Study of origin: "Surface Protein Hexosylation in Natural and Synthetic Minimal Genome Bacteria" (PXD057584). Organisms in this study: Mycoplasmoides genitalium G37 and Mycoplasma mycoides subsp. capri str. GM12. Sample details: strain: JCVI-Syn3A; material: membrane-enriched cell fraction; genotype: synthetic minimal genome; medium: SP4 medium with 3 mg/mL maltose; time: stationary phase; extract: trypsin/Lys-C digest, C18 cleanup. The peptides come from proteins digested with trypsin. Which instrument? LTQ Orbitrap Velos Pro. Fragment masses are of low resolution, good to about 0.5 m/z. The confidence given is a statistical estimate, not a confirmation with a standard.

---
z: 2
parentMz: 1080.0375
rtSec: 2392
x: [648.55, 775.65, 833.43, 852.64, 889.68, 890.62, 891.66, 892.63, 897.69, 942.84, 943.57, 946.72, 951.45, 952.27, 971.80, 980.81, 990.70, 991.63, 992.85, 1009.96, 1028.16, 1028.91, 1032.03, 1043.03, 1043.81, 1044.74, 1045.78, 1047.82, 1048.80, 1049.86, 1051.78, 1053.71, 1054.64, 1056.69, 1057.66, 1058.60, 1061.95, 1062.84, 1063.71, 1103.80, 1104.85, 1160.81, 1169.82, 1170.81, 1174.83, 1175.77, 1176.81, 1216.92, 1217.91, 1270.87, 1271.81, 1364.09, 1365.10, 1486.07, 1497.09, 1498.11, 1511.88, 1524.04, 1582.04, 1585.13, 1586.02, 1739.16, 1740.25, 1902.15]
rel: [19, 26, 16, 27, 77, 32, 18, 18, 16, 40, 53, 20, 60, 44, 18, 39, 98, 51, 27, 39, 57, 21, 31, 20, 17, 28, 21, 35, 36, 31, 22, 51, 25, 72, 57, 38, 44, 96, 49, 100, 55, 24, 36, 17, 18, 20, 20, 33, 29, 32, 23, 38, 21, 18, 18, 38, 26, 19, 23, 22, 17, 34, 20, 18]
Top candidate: [Carbamidomethyl]-VTYGTGC[Carbamidomethyl]FILTNTGEEIVK (likely, 75%)
Observed mass: 2158.060 Da
Fragment ions:
775.65	y7+
889.68	y8+
890.62	y8+ isotope
943.57	b8+
990.70	y9+
991.63	y9+ isotope
1056.69	b9+
1057.66	b9+ isotope
1103.80	y10+
1104.85	y10+ isotope
1169.82	b10+
1170.81	b10+ isotope
1216.92	y11+
1217.91	y11+ isotope
1270.87	b11+
1271.81	b11+ isotope
1364.09	y12+
1365.10	y12+ isotope
1524.04	y13+
1739.16	y16+
1740.25	y16+ isotope
1902.15	y17+